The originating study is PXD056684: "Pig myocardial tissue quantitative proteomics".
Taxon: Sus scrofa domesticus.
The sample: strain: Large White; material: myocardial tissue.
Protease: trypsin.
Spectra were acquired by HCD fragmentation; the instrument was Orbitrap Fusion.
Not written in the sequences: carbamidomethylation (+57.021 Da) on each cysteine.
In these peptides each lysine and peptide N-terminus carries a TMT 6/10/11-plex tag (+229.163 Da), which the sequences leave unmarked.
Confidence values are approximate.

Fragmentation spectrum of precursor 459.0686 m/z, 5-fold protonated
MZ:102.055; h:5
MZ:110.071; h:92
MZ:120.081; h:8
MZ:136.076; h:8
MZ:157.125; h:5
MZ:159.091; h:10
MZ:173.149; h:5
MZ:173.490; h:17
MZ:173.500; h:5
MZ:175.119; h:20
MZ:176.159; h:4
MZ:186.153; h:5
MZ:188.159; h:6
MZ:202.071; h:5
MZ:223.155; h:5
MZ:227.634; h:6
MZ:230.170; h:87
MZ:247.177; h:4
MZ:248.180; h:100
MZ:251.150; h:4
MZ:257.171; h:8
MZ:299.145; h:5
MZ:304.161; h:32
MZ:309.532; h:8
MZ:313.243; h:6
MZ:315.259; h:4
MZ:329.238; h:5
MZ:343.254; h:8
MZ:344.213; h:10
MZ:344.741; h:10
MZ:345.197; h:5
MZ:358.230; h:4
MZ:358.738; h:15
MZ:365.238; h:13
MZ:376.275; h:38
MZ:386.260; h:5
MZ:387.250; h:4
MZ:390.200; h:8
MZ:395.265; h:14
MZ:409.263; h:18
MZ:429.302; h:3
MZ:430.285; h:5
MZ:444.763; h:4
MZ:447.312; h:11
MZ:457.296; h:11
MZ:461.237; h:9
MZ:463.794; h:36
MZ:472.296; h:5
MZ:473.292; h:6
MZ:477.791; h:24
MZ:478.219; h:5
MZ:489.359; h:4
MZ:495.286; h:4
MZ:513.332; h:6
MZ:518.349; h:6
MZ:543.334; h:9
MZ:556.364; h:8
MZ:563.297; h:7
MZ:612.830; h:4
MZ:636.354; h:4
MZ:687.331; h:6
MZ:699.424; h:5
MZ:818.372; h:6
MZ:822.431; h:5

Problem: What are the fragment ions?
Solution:
y1+ +R 175.119
y2+ +E 304.161
y6++ 563.297
y7++ +V 612.830
b2++ +KE 358.738
b3++ +T 409.263
b4++ +H 477.791
int(YKD) 636.354
int(WYKD) 822.431
immonium E 102.055
immonium H 110.071
immonium Y 136.076
immonium W 159.091
cleaved tag 230.170

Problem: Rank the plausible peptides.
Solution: KETHIVWYKDER
Match probability: 99%
Runners-up: none in contention

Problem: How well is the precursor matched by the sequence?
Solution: Expected m/z 459.0681; deviation +1.0 ppm.

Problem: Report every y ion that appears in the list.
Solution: y1, y2, y6 and y7.